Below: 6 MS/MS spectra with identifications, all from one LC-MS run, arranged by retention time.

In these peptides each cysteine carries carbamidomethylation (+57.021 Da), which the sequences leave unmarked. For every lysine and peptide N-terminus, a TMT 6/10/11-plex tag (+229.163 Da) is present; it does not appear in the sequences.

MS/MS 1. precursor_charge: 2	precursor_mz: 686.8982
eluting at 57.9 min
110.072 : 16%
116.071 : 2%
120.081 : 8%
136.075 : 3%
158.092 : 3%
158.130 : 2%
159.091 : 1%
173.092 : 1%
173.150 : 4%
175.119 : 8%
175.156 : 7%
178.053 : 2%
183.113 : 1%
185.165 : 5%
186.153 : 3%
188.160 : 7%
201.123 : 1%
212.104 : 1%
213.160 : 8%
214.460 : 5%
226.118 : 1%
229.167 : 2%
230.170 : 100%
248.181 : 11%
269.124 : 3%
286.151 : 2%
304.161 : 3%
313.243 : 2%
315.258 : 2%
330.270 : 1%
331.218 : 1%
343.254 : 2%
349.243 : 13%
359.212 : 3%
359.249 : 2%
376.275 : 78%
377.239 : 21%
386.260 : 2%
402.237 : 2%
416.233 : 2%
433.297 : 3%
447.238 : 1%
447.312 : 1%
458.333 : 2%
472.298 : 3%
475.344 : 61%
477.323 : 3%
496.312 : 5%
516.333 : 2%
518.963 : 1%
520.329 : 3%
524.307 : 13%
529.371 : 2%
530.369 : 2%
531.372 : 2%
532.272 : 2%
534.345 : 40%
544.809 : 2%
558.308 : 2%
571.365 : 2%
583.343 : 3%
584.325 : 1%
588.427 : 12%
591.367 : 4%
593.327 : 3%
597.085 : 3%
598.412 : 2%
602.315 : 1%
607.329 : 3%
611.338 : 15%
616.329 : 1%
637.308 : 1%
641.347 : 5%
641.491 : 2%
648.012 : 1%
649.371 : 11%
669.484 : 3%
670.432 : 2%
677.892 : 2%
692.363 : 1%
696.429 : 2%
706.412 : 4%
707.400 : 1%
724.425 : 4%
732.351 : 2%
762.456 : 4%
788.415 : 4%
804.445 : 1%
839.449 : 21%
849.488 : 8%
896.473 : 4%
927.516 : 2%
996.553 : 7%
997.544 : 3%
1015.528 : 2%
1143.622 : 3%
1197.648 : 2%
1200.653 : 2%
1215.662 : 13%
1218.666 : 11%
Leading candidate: FFSIDGTK - 99%
Formula: C59[13C]8H103N11[15N]2O17
Precursor mass error: +1.1 ppm
Backbone bonds with an ion: 7 of 7
Neutral mass: 1371.782 Da
Labelled peaks: 376.275 (y1) | 477.323 (y2) | 534.345 (y3) | 649.371 (y4) | 762.456 (y5) | 849.488 (y6) | 996.553 (y7) | 377.239 (b1) | 524.307 (b2) | 611.338 (b3) | 724.425 (b4) | 839.449 (b5) | 896.473 (b6) | 359.249 (y1-NH3) | 516.333 (y3-H2O) | 593.327 (b3-H2O) | 706.412 (b4-H2O) | 349.243 (a1) | 496.312 (a2) | 583.343 (a3) | 696.429 (a4) | 677.892 (p-H2O++) | 183.113 (internal SI-H2O) | 201.123 (internal SI) | 120.081 (immonium F) | 230.170 (whole tag)
Likely co-fragmented peptide: EPQGFVADATINTPNGVLVASGK (4+), giving 433.297 (y2) | 520.329 (y3) | 584.325 (b3) | 591.367 (y4) | 641.347 (b4) | 788.415 (b5)

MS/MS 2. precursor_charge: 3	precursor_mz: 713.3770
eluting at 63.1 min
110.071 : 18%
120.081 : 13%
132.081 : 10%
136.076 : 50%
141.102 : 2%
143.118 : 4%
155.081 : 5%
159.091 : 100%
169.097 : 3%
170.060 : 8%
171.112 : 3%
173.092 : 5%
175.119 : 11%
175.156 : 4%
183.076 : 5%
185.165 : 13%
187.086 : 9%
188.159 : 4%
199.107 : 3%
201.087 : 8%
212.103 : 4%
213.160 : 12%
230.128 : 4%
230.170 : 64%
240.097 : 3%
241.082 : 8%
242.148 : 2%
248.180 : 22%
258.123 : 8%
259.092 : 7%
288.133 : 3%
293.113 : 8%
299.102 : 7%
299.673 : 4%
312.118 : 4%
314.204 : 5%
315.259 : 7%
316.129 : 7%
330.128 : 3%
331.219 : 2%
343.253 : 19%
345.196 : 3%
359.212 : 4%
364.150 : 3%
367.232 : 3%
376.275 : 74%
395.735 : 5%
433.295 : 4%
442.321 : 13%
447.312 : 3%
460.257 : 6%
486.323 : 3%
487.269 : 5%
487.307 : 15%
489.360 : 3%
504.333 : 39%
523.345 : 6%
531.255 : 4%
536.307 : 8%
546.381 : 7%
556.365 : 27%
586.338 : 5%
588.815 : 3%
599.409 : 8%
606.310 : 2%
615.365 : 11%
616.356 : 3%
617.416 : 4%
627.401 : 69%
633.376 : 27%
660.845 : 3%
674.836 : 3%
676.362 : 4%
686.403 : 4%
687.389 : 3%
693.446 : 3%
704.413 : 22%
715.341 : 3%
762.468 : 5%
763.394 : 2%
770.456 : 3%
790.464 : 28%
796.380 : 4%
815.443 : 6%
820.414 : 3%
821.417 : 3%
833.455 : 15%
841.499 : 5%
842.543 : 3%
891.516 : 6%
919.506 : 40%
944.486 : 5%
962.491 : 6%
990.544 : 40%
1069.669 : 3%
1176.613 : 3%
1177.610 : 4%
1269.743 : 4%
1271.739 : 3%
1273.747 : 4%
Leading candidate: IVNAYEAWEEAEQK - 99%
Formula: C91[13C]8H150N20[15N]2O30
Precursor mass error: -0.3 ppm
Backbone bonds with an ion: 13 of 13
Neutral mass: 2137.109 Da
Labelled peaks: 376.275 (y1) | 504.333 (y2) | 633.376 (y3) | 704.413 (y4) | 833.455 (y5) | 962.491 (y6) | 674.836 (y9++) | 343.253 (b1) | 442.321 (b2) | 556.365 (b3) | 627.401 (b4) | 790.464 (b5) | 919.506 (b6) | 990.544 (b7) | 1176.613 (b8) | 486.323 (y2-H2O) | 487.307 (y2-NH3) | 615.365 (y3-H2O) | 686.403 (y4-H2O) | 687.389 (y4-NH3) | 815.443 (y5-H2O) | 944.486 (y6-H2O) | 315.259 (a1) | 599.409 (a4) | 762.468 (a5) | 891.516 (a6) | 173.092 (internal EA-CO) | 183.076 (internal EA-H2O) | 201.087 (internal EA) | 230.128 (internal AW-CO) | 241.082 (internal EE-H2O) | 258.123 (internal AW) | 259.092 (internal EE) | 288.133 (internal WE-CO) | 293.113 (internal YE) | 312.118 (internal EEA-H2O) | 316.129 (internal WE) | 330.128 (internal EEA) | 364.150 (internal AYE) | 136.076 (immonium Y) | 159.091 (immonium W) | 230.170 (whole tag) | 1177.610 (b8 iso1)

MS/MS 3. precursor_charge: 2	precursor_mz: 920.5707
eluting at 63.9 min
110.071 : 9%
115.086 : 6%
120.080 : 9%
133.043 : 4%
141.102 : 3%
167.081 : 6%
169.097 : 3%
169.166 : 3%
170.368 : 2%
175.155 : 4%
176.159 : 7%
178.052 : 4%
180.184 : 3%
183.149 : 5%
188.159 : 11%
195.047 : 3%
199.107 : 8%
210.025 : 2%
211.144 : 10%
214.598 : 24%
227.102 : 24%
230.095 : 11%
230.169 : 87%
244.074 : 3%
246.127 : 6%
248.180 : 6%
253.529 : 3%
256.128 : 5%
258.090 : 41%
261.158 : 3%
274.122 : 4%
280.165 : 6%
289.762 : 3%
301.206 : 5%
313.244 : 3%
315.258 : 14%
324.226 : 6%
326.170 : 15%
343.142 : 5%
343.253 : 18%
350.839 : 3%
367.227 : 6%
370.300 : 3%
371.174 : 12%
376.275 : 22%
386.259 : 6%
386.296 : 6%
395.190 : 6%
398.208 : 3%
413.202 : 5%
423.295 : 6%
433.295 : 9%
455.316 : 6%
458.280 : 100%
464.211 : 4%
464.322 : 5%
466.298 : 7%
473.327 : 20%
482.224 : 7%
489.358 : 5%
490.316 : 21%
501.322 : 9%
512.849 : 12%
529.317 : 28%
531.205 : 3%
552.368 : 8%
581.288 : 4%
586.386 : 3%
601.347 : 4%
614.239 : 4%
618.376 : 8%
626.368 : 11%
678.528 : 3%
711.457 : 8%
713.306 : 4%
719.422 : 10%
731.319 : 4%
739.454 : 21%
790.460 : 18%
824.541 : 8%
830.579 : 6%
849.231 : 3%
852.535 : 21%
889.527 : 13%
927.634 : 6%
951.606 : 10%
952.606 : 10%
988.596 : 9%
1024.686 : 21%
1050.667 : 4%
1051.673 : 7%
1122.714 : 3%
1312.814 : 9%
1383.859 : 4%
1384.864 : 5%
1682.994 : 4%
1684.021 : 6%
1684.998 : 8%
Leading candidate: LDAPLIVVATQGGK - 99%
Formula: C78[13C]8H148N18[15N]2O23
Precursor mass error: +1.8 ppm
Backbone bonds with an ion: 13 of 13
Neutral mass: 1839.127 Da
Labelled peaks: 376.275 (y1) | 433.295 (y2) | 490.316 (y3) | 618.376 (y4) | 719.422 (y5) | 790.460 (y6) | 889.527 (y7) | 988.596 (y8) | 343.253 (b1) | 458.280 (b2) | 529.317 (b3) | 626.368 (b4) | 739.454 (b5) | 852.535 (b6) | 951.606 (b7) | 1050.667 (b8) | 601.347 (y4-NH3) | 315.258 (a1) | 501.322 (a3) | 711.457 (a5) | 824.541 (a6) | 324.226 (internal PLI) | 423.295 (internal PLIV) | 230.169 (whole tag) | 952.606 (b7 iso1)

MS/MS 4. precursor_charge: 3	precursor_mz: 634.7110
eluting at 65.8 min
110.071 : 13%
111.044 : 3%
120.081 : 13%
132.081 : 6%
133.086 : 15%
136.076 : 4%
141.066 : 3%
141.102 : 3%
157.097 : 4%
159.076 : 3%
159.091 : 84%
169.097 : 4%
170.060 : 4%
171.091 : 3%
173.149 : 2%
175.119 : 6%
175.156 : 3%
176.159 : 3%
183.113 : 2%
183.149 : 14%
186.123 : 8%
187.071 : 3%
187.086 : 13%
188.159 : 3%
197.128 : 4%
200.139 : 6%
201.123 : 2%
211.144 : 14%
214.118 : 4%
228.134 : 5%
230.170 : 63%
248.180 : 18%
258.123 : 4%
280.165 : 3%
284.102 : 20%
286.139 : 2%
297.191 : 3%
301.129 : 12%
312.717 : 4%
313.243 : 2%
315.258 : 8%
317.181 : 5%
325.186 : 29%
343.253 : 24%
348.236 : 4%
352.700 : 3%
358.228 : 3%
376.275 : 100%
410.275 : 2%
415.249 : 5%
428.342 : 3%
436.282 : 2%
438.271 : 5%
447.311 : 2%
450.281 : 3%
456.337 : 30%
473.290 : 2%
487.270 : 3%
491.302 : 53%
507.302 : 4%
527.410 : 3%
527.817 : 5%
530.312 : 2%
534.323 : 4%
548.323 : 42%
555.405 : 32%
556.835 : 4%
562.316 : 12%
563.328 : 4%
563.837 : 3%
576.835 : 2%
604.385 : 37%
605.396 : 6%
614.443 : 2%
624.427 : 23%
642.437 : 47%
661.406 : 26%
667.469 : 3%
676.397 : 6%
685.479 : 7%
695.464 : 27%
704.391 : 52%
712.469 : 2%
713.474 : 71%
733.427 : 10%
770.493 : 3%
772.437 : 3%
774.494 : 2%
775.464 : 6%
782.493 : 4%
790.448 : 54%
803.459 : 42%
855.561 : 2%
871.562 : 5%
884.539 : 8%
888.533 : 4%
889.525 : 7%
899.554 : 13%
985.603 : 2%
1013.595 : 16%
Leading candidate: IIVSAWNVGELDK - 99%
Formula: C82[13C]8H146N18[15N]2O24
Precursor mass error: +4.4 ppm
Backbone bonds with an ion: 12 of 12
Neutral mass: 1901.111 Da
Labelled peaks: 376.275 (y1) | 491.302 (y2) | 604.385 (y3) | 733.427 (y4) | 790.448 (y5) | 889.525 (y6) | 343.253 (b1) | 456.337 (b2) | 555.405 (b3) | 642.437 (b4) | 713.474 (b5) | 899.554 (b6) | 1013.595 (b7) | 473.290 (y2-H2O) | 772.437 (y5-H2O) | 624.427 (b4-H2O) | 695.464 (b5-H2O) | 315.258 (a1) | 428.342 (a2) | 527.410 (a3) | 614.443 (a4) | 685.479 (a5) | 871.562 (a6) | 985.603 (a7) | 141.066 (internal SA-H2O) | 157.097 (internal VG) | 159.076 (internal SA) | 186.123 (internal NV-CO) | 187.071 (internal GE) | 214.118 (internal NV) | 258.123 (internal AW) | 286.139 (internal VGE) | 301.129 (internal WN) | 159.091 (immonium W) | 230.170 (whole tag)

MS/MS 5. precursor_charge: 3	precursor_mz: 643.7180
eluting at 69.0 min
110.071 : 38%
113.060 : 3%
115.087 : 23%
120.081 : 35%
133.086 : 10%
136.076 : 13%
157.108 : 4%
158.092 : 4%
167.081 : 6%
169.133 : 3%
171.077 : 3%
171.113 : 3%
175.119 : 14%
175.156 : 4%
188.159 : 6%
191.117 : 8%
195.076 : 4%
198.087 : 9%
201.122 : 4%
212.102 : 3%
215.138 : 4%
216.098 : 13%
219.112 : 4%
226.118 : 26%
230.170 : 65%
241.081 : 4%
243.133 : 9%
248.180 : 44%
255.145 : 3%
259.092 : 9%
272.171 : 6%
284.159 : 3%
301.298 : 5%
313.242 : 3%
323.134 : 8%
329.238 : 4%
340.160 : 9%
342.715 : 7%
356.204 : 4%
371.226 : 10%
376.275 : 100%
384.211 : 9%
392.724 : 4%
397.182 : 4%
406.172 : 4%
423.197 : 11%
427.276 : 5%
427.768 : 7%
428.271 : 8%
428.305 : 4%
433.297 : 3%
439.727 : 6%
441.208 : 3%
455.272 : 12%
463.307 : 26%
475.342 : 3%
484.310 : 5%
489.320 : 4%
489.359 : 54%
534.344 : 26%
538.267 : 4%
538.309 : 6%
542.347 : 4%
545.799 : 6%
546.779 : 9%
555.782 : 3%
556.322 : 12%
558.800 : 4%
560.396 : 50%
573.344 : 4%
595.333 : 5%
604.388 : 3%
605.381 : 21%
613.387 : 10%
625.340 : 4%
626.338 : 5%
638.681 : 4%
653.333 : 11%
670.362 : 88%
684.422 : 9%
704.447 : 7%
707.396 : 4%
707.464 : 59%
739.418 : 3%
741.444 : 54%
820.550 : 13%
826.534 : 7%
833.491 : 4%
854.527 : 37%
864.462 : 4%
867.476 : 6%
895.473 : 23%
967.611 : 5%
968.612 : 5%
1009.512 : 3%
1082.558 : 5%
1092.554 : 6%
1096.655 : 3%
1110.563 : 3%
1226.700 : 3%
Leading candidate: VVGGAAGLIEEVAASK - 99%
Formula: C80[13C]8H151N19[15N]2O26
Precursor mass error: -1.4 ppm
Backbone bonds with an ion: 14 of 15
Neutral mass: 1928.132 Da
Labelled peaks: 376.275 (y1) | 463.307 (y2) | 534.344 (y3) | 605.381 (y4) | 704.447 (y5) | 833.491 (y6) | 538.309 (y8++) | 329.238 (b1) | 428.305 (b2) | 542.347 (b4) | 613.387 (b5) | 684.422 (b6) | 741.444 (b7) | 854.527 (b8) | 967.611 (b9) | 1096.655 (b10) | 826.534 (a8) | 230.170 (whole tag) | 968.612 (b9 iso1)

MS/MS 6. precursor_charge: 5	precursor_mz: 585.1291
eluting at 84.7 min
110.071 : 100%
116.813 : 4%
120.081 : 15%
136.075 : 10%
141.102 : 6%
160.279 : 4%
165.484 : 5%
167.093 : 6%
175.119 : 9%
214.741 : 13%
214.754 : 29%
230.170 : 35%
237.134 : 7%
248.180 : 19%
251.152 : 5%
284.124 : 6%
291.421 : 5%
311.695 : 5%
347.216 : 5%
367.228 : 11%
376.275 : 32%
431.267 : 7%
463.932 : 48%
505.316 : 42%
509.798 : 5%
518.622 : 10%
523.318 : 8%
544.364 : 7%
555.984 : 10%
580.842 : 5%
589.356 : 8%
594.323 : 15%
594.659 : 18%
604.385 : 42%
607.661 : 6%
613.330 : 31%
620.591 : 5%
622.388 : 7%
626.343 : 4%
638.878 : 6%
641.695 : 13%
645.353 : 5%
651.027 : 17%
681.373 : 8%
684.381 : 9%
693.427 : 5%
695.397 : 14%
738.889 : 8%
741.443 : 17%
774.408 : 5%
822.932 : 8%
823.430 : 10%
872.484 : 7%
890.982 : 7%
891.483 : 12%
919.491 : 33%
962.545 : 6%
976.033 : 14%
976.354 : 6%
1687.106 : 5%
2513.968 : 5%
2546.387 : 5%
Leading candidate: RDATFKPDYLDGLVMHVEK - 99%
Formula: C124[13C]12H216N29[15N]3O36S
Precursor mass error: +0.1 ppm
Backbone bonds with an ion: 12 of 18
Neutral mass: 2920.609 Da
Labelled peaks: 376.275 (y1) | 505.316 (y2) | 604.385 (y3) | 741.443 (y4) | 872.484 (y5) | 251.152 (b2++) | 589.356 (b6++) | 695.397 (b8++) | 463.932 (b8+++) | 555.984 (b10+++) | 890.982 (b11++) | 594.323 (b11+++) | 919.491 (b12++) | 613.330 (b12+++) | 976.033 (b13++) | 651.027 (b13+++) | 580.842 (b6-NH3++) | 237.134 (internal HV) | 110.071 (immonium H) | 120.081 (immonium F) | 136.075 (immonium Y) | 230.170 (whole tag) | 594.659 (b11+++ iso1) | 891.483 (b11++ iso1)

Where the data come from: The proteins had been digested by trypsin.